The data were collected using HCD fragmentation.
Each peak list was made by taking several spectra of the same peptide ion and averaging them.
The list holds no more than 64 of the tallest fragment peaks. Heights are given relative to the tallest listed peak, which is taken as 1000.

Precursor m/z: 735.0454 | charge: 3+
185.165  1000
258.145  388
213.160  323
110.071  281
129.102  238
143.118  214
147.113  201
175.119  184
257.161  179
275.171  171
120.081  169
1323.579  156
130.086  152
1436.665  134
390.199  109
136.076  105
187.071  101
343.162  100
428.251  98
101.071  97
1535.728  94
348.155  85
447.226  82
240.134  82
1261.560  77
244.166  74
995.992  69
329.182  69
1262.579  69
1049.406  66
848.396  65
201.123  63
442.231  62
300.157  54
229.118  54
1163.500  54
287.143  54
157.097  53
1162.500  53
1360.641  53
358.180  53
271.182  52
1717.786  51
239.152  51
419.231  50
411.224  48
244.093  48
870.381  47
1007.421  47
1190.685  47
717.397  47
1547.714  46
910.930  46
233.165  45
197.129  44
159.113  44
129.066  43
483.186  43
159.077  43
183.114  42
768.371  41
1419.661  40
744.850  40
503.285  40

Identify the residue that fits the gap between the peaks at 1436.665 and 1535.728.
The two peaks differ by 99.063; this matches valine (V), residue mass 99.068.

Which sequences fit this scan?
IVGIDAVVLSTQHSEEIDQK and a sodium ion in place of a proton (+21.982 Da), position not fixed by the fragments
Conf.: near certain, 99%
Alternatives: none

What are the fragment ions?
101.071 imm(Q), 110.071 imm(H), 129.102 y(1)-H2O, 130.086 y(1)-NH3, 147.113 y(1), 157.097 int(VG), 159.077 int(DA-CO), 183.114 int(LS-H2O), 185.165 a(2), 187.071 int(DA), 201.123 int(LS), 213.160 b(2), 229.118 int(ID), 244.093 int(DQ), 257.161 y(2)-H2O, 258.145 y(2)-NH3, 275.171 y(2), 300.157 int(IDA), 390.199 y(3), 503.285 y(4), 768.371 y(13)++, 870.381 y(7), 910.930 y(16)++, 995.992 y(18)++, 1323.579 y(11), 1436.665 y(12), 1535.728 y(13)

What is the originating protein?
S-adenosylmethionine synthase (metK, P0A817), residues 178 to 197.

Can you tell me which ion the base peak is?
You are looking at a(2) at m/z 185.165, which corresponds to the first 2 residues (IV), charge 1+, minus CO.